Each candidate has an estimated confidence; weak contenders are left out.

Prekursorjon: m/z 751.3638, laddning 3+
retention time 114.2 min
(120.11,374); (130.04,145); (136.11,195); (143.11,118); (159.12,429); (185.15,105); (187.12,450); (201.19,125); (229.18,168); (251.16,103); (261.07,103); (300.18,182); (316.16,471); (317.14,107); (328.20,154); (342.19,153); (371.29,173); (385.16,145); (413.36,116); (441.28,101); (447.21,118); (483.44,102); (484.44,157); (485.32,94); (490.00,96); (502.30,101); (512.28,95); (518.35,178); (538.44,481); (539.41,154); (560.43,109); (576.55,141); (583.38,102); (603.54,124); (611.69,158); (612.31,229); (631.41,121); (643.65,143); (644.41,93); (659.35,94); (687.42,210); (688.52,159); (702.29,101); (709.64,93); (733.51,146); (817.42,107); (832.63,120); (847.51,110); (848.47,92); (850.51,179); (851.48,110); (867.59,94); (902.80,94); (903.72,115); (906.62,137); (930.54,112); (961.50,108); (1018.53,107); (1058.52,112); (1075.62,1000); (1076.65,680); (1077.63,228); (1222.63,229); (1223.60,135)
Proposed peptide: DAEMAALDIVFPQYGFAQ(deam)HK
Confidence in the match: uncertain, 55%
Runners-up: DAEMAALDIVFPQYGFAQHK selected as M+1 [outside chance, 35%]
Either deamidation, or the instrument picked a heavier isotope.
Precursor neutral mass: 2251.070 Da
Peaks accounted for, assuming the first: {"413.36": "y3 +Q(deam)HK", "484.44": "y4 +A", "631.41": "y5 +F", "612.31": "y10++", "832.63": "y14++", "903.72": "y16++ +AA", "187.12": "b2 +DA", "316.16": "b3 +E", "447.21": "b4 +M", "518.35": "b5 +A", "702.29": "b7 +AL", "817.42": "b8 +D", "930.54": "b9 +I", "961.50": "y8-H2O", "159.12": "a2", "120.11": "immonium F", "136.11": "immonium Y"}

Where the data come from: Digest: trypsin. Tandem mass spectra were obtained on Orbitrap Fusion by means of HCD fragmentation. Expect fragment mass errors of up to 0.5 m/z.